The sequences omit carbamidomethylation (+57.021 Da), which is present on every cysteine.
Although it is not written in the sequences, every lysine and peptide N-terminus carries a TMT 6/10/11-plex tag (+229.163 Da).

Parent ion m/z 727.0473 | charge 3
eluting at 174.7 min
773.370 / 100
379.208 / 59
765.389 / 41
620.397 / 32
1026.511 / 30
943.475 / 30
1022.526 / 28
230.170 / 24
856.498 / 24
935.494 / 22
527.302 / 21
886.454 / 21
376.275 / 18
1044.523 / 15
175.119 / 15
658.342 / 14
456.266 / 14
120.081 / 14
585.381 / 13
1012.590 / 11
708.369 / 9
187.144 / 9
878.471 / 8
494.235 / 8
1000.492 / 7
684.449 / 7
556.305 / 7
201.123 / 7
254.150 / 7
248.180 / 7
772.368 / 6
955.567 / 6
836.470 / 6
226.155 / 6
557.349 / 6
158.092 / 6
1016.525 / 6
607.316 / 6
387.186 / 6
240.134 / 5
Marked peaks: y1 at 175.119 | y3 at 379.208 | y4 at 494.235 | y5 at 607.316 | y6 at 708.369 | y7 at 765.389 | y8 at 878.471 | y9 at 935.494 | y10 at 1022.526 | b2 at 456.266 | b3 at 527.302 | b4 at 658.342 | b5 at 773.370 | b6 at 886.454 | b7 at 943.475 | b8 at 1044.523 | y1-NH3 at 158.092 | b8-H2O at 1026.511 | a8 at 1016.525 | int. LS at 201.123 | int. DLGT at 387.186 | immonium F at 120.081 | cleaved tag at 230.170
What it could be:
1. PEAMDLGTLSGIGTLDGFR (prob. 0.99)
Mods: only the fixed ones | Calculated mass: 2178.1194 Da | Mass error: +0.3 ppm | Intensity explained: 74% | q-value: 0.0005 | Protein's organism: Homo sapiens | Peptide ends: one end was not made by the enzyme | Residues whose order the peaks leave open: P1-E2, G17-F18

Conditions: The biological source of the sample is Homo sapiens. Sample details: material: lung tissue; clinical group: never-smoker lung adenocarcinoma without EGFR or ALK alteration; extract: tryptic peptides, high-pH reversed-phase fraction, global proteome; fraction: 22. For digestion, trypsin was used. These are HCD spectra acquired on Q Exactive.